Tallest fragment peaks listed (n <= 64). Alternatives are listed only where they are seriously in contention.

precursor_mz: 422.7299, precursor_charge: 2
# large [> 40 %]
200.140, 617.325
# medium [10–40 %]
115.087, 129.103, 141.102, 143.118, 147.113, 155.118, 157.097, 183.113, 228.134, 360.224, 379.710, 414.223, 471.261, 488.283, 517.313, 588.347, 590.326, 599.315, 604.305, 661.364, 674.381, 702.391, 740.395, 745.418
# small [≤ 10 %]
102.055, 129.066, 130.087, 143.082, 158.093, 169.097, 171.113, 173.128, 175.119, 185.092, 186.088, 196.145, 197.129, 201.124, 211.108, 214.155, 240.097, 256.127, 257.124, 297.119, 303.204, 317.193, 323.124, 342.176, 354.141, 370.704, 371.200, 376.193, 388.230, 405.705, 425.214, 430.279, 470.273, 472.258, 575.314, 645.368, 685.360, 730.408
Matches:
  NIEQGGVK: 0.99
Modifications: none | Elemental formula: C35H61N11O13 | Error: +0.3 ppm | Explained intensity: 45% | Bond coverage: 6 of 7 | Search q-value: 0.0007 | Source protein: Tyrosine--tRNA ligase (tyrS, Q2SZ62) | Protein positions: 372-379 | Protein's organism: Burkholderia thailandensis | Measured neutral mass: 843.445 Da
Assignments: y(1) (147.113), y(3) (303.204), y(4) (360.224), y(5) (488.283), y(6) (617.325), y(7) (730.408), b(2) (228.134), y(1)-H2O (129.103), y(1)-NH3 (130.087), y(5)-NH3 (471.261), y(6)-H2O (599.315), b(2)-NH3 (211.108), a(2) (200.140), int. GV (157.097), int. QG-CO (158.093), int. QG (186.088), int. QGGV (342.176), imm E (102.055)

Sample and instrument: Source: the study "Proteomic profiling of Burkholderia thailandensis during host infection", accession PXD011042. Species in the dataset: Homo sapiens and Burkholderia thailandensis. Recorded for this sample: extract: total lysate (input); fraction: gel band 9. The protease used was trypsin. Recorded on Q Exactive.